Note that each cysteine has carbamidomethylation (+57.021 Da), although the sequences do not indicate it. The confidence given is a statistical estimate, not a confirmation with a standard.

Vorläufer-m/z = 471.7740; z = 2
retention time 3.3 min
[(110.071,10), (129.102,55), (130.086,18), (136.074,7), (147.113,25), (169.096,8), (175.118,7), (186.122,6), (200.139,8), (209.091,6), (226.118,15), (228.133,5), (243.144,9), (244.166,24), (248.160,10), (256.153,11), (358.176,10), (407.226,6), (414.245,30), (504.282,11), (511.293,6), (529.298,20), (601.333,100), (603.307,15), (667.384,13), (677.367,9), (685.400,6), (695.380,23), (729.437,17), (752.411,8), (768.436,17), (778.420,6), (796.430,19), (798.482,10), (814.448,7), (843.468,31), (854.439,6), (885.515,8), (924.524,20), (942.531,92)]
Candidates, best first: {"GSLRPPSTK": 0.99}
Mods: none
Chemical formula: C40H71N13O13
Calculated monoisotopic mass: 941.5294 Da
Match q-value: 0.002
Measured neutral mass: 941.533 Da
Order taken from the database: P6-S7
Labelled peaks: [(129.102, "y1-H2O"), (130.086, "y1-NH3"), (147.113, "y1"), (248.160, "y2"), (256.153, "b5^2"), (414.245, "b4"), (511.293, "b5"), (529.298, "y5"), (667.384, "y6-H2O"), (677.367, "b7-H2O"), (685.400, "y6"), (695.380, "b7"), (768.436, "a8"), (778.420, "b8-H2O"), (796.430, "b8"), (798.482, "y7"), (885.515, "y8"), (942.531, "precursor")]

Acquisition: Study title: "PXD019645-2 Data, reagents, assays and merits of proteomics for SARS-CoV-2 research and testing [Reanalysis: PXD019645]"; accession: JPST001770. Cleavage enzyme: trypsin. The experiment used Orbitrap Fusion Lumos as its mass spectrometer.